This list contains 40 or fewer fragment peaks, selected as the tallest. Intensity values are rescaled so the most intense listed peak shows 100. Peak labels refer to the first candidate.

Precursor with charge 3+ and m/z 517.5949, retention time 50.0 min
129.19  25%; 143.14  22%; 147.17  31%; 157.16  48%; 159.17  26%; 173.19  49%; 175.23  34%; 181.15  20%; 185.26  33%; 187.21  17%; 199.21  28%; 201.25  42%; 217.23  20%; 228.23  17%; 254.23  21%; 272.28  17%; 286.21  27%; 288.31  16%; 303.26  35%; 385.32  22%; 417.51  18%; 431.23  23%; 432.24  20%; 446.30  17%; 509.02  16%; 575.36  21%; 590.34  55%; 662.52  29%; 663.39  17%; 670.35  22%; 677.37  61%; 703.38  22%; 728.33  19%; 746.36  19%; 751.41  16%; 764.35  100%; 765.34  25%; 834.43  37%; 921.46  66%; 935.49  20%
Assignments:
m/z 175.23: y1
m/z 303.26: y2
m/z 590.34: y5
m/z 677.37: y6
m/z 764.35: y7
m/z 185.26: b2
m/z 272.28: b3
m/z 385.32: b4
m/z 286.21: y2-NH3
m/z 746.36: y7-H2O
m/z 254.23: b3-H2O
m/z 157.16: a2 or y1-H2O
m/z 765.34: y7 isotope
First choice: IASLSESVSSASEQR, almost certain
PTMs: none
Intensity explained: 42%
Bond coverage: 8 of 14
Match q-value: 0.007
Order not fixed by the main ion series: I1-A2, S5-V8, A11-E13

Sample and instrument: The analysed material came from Salmonella phage SPN3US. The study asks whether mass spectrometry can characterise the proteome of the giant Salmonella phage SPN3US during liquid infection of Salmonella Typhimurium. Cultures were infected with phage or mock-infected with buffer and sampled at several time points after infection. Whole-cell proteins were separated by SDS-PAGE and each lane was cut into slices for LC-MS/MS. Experimental condition: material: cells; medium: M9CA medium with glucose. Proteolytic enzyme: trypsin. Instrument used: Orbitrap Fusion Lumos. MS2 resolution: low (0.5 m/z tolerance).